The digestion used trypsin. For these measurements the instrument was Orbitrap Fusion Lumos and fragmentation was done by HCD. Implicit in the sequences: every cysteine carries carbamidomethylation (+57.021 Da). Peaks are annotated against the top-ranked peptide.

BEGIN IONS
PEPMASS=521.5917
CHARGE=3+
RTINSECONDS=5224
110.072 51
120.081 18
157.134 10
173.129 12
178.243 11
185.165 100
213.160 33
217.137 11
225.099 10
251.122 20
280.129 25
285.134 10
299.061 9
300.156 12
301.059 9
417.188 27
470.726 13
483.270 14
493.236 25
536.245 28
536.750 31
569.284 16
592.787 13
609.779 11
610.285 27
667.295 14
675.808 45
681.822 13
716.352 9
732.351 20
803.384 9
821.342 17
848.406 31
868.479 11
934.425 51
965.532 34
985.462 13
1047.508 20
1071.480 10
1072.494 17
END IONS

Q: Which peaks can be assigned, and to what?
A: 280.129 (y2 +FN); 417.188 (y3 +H); 848.406 (y7); 985.462 (y8 +H); 493.236 (y8++); 1072.494 (y9 +S); 536.750 (y9++); 610.285 (y10++ +F); 675.808 (y11++ +M); 732.351 (y12++ +L); 213.160 (b2 +VL); 667.295 (y11-NH3++); 185.165 (a2); 225.099 (SH internal); 285.134 (HF internal); 110.072 (imm. H); 120.081 (imm. F)

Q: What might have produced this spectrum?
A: VLMFSHGFNIHFN
Confidence in the match: very strong

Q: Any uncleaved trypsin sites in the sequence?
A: None present.

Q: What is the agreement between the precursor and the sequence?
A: We calculate m/z 521.5906, so the error is +2.1 ppm.